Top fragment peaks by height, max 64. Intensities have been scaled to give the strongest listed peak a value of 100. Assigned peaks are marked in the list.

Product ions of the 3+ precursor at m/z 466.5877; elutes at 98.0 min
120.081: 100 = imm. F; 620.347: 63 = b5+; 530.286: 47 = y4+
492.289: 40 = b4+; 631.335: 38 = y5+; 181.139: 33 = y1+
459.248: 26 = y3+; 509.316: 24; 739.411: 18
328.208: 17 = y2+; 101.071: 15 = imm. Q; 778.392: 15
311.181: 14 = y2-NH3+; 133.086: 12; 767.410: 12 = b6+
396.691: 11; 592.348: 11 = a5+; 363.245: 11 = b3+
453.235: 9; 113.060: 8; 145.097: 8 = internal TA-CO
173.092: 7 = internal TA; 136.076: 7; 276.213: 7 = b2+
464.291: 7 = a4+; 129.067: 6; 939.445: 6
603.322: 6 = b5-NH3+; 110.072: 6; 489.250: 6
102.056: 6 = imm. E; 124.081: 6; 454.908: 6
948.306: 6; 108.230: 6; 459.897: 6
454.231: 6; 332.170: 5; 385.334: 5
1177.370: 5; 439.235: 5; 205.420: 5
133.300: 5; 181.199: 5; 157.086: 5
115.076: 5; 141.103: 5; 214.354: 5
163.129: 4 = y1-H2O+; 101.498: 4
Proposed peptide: R(+6.02)ISEQFTAMFR(+6.02) (fairly high)
Modifications: a heavy SILAC label on R1 and a heavy SILAC label on R11 | Explained intensity: 68% | Backbone bonds with an ion: 9 of 10 | Stretches of unproven order: R1-I2

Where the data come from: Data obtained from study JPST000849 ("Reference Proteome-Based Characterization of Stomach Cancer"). The sample was obtained from Homo sapiens. Recorded for this sample: strain: SNU-1; material: cells; health: stomach cancer; fraction: fraction 7. Digestion enzyme: trypsin. Spectra were acquired by HCD fragmentation; the instrument was Q Exactive.